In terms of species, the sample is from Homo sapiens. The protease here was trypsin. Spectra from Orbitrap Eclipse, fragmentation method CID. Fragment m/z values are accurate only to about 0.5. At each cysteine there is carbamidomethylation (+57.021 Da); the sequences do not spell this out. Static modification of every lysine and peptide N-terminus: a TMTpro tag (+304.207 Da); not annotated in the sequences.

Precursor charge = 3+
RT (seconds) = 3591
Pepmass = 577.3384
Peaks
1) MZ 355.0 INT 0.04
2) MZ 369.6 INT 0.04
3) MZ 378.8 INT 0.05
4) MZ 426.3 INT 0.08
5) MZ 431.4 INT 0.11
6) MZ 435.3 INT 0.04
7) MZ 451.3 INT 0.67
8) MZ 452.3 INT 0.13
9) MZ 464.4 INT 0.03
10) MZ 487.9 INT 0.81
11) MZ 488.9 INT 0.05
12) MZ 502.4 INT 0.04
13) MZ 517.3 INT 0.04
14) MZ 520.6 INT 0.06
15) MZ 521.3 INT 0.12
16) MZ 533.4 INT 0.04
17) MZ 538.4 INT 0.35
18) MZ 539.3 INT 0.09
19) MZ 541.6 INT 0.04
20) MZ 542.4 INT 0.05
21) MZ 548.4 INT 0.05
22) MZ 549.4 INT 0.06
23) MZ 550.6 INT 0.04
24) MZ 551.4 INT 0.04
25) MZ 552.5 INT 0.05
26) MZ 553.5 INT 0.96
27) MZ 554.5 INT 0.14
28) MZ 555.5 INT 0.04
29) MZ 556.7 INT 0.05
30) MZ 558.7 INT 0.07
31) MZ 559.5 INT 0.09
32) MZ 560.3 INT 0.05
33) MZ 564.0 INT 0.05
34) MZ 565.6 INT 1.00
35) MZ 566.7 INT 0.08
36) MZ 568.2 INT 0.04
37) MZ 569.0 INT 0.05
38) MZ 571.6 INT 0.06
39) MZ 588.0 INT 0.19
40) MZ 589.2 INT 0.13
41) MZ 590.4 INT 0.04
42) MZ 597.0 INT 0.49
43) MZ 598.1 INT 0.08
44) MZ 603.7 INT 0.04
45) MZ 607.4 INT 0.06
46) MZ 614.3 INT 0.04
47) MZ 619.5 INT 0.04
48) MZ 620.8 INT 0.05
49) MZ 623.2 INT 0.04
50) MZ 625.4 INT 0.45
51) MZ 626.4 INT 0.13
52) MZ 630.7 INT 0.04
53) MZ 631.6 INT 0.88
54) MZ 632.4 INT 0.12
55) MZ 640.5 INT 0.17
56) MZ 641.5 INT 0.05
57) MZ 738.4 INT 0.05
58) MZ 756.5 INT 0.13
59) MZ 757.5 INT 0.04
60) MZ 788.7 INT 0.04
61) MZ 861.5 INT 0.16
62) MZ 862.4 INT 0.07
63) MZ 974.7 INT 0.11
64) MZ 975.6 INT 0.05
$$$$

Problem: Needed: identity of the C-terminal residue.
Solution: Lysine, i.e. K.

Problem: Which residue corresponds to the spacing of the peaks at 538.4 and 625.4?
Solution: Gap 87.0: serine (S), residue mass 87.0.

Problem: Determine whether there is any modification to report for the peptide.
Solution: No reportable modification.

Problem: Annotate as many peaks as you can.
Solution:
431.4  b6(2+)
435.3  y5(2+)
451.3  y1
452.3  y1 M+1
487.9  b7(2+)
517.3  b2
521.3  y2-NH3
538.4  y2
539.3  y2 M+1
553.5  b8(2+)
588.0  b9-H2O(2+)
597.0  b9(2+)
625.4  y3
626.4  y3 M+1
631.6  b10-H2O(2+)
640.5  b10(2+)
738.4  y4-H2O
756.5  y4
757.5  y4 M+1
861.5  b6
862.4  b6 M+1
974.7  b7
975.6  b7 M+1

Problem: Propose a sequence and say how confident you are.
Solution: LVASGELMSSK [high]

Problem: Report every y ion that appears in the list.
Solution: y1, y2, y3, y4 and y5.

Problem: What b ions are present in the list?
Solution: b2, b6, b7, b8, b9 and b10.

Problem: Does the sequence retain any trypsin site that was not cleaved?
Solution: No, none.